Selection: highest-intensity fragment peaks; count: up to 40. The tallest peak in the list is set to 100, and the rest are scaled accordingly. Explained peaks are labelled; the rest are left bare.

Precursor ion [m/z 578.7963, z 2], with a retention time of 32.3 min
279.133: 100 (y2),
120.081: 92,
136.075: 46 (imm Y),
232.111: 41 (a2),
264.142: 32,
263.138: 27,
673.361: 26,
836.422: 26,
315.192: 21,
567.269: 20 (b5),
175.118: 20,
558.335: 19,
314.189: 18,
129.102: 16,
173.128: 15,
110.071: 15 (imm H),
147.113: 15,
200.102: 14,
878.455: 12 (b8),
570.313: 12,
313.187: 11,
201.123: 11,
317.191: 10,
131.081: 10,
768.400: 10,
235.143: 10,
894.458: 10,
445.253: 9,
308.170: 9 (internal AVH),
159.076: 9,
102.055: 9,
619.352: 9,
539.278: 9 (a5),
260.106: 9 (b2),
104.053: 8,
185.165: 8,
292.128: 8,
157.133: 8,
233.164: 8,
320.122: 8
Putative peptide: C[Carbamidomethyl]VAVHPTLPY
P(correct): 30%
Alternatives: none
Neutral mass: 1155.578 Da

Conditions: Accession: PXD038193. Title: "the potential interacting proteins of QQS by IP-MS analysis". The sample was prepared from Arabidopsis thaliana. Cleaved with trypsin. Tandem mass spectra were obtained on LTQ by means of HCD fragmentation.